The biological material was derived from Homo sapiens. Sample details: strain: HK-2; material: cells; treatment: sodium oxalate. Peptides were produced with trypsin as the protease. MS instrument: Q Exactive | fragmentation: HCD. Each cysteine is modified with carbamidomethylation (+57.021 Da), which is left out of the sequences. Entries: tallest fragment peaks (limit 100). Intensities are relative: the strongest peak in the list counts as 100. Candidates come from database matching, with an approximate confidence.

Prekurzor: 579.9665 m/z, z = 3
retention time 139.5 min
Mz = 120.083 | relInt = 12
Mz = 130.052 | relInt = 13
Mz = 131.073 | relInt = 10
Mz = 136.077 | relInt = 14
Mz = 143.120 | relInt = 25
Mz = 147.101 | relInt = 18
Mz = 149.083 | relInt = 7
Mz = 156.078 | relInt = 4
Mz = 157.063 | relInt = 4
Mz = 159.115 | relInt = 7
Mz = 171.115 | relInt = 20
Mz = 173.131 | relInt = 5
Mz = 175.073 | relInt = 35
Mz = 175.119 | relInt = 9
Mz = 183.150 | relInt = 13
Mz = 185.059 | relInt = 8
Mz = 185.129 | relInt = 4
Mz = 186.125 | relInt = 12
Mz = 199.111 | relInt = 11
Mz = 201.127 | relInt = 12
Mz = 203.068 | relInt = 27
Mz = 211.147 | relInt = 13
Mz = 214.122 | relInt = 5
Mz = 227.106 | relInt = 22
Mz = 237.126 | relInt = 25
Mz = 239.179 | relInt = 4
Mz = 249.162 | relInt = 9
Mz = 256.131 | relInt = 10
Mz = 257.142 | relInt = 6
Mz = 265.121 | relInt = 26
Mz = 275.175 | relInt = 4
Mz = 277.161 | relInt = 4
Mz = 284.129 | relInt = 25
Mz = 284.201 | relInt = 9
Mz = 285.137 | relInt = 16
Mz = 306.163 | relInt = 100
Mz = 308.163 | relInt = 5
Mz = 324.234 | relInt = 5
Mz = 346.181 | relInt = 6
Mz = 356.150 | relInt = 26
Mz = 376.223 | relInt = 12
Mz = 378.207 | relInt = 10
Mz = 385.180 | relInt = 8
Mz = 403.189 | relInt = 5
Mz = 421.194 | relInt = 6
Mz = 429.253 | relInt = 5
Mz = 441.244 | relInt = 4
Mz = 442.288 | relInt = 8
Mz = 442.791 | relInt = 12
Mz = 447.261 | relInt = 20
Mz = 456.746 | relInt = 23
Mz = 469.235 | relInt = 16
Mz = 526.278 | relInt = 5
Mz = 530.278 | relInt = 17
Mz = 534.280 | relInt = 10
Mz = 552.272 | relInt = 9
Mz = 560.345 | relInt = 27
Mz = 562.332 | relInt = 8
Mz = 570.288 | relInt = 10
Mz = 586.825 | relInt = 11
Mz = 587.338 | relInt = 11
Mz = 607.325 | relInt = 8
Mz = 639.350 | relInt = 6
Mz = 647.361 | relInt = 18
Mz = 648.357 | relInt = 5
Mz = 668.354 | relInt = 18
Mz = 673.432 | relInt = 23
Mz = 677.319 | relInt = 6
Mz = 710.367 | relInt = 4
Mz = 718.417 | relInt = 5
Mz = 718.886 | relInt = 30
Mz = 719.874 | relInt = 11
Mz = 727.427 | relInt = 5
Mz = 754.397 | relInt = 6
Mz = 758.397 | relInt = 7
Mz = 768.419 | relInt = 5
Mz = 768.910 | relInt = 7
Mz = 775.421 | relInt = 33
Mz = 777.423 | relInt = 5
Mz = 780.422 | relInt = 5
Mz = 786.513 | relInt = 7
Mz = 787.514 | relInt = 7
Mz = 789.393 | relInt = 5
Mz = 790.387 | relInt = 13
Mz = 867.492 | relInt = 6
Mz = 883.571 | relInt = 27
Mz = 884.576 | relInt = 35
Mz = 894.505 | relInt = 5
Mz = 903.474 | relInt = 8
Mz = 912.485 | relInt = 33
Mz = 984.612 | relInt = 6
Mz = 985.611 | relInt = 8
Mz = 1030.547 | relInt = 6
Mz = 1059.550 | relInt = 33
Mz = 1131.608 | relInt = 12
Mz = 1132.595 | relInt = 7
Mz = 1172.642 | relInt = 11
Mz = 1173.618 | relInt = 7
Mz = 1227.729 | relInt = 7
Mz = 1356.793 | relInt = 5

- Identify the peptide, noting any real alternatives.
  DSVTYIFHQLLDMR [almost certain]

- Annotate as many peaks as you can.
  {"120.083": "immonium F", "136.077": "immonium Y", "175.073": "a2", "175.119": "y1", "185.059": "b2-H2O", "203.068": "b2", "284.129": "b3-H2O", "306.163": "y2", "378.207": "internal TYI", "385.180": "b4-H2O", "403.189": "b4", "421.194": "y3", "456.746": "y7++", "530.278": "y8++", "534.280": "y4", "586.825": "y9++", "647.361": "y5", "668.354": "y10++", "710.367": "y11-NH3++", "718.886": "y11++", "758.397": "y6-NH3", "768.419": "y12++", "775.421": "y6", "912.485": "y7", "1059.550": "y8", "1172.642": "y9"}